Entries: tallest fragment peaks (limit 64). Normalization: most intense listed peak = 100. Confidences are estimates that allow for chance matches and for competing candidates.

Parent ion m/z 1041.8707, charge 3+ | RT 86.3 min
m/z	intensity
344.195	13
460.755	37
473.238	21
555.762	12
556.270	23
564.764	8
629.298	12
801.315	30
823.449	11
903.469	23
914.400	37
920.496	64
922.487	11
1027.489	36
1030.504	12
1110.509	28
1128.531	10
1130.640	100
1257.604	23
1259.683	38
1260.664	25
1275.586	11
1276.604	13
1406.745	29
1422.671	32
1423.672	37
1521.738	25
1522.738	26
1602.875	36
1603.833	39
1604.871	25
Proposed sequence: YAQDEH[Carbamidomethyl]LITFFVPVFEPLPPQYFIR, 30% / [Carbamidomethyl]-YAQDEHLITFFVPVFEPLPPQYFIR, 20% / YAQD[Carbamidomethyl]EHLITFFVPVFEPLPPQYFIR, 10% / YAQDE[Carbamidomethyl]HLITFFVPVFEPLPPQYFIR, 10%
Precursor neutral mass: 3122.590 Da
What each peak is (first sequence):
  344.20 int FVP
  460.76 y7^2+
  473.24 int PVFE
  555.76 b9-H2O^2+
  564.76 b9^2+
  629.30 b10-H2O^2+
  801.32 b6
  823.45 y6
  903.47 y7-NH3
  914.40 b7
  920.50 y7
  1027.49 b8
  1110.51 b9-H2O
  1128.53 b9
  1130.64 y9
  1257.60 b10-H2O
  1259.68 y10
  1275.59 b10
  1406.75 y11
  1422.67 b11
  1423.67 b11 M+1
  1521.74 b12
  1522.74 b12 M+1
  1602.88 y13

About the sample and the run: The material is from Homo sapiens. The sample: strain: HEK293T; material: cells; treatment: paclitaxel (mitotic arrest); time: mitosis; medium: DMEM with 10% fetal bovine serum; extract: anti-FLAG immunoprecipitation, in-gel digest. Enzyme: trypsin. Tandem mass spectra were obtained on Q Exactive HF by means of HCD fragmentation.